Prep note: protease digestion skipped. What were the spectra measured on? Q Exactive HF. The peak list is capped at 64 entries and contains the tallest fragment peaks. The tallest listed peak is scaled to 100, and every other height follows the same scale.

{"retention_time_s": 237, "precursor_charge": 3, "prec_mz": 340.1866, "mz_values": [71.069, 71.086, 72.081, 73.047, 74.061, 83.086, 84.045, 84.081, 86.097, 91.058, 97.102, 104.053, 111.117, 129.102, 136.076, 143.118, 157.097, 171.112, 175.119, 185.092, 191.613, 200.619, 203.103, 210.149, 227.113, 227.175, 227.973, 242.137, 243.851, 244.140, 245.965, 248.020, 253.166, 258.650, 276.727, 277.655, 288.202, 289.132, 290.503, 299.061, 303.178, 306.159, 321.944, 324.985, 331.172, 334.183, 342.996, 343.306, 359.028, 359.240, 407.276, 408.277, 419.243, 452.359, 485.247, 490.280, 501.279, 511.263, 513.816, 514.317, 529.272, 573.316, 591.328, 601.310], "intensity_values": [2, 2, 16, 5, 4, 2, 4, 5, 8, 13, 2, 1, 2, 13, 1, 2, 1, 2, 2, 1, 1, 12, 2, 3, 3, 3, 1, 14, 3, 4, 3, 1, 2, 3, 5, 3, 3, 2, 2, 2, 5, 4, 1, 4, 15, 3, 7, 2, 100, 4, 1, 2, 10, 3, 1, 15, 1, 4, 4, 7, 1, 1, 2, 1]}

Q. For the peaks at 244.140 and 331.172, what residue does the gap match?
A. Difference 87.032, in line with serine (S) (residue mass 87.032).

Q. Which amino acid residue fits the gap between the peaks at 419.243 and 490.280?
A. The residue mass of alanine (A) is 71.037, which matches the gap of 71.037.

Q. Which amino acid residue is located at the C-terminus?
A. Methionine, M.

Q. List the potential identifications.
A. SRSPTALRM
Probability: 99%

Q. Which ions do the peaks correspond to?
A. y2+ (306.159), y3+ (419.243), y4+ (490.280), y5+ (591.328), b2+ (244.140), b3+ (331.172), b5+ (529.272), y2-NH3+ (289.132), y5-H2O+ (573.316), b2-NH3+ (227.113), b5-H2O+ (511.263), a3+ (303.178), a5+ (501.279), prec-H2O+++ (334.183), immonium T (74.061), immonium L/I (86.097), immonium M (104.053)

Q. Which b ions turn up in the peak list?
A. b2, b3 and b5.

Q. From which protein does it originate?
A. Very long chain fatty acid elongase 7 (ELOVL7, A1L3X0), residues 105 to 113.

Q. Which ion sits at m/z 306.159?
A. m/z 306.159 is y2+: the last 2 residues (RM), charge 1+.

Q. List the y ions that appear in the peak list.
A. y2, y3, y4 and y5.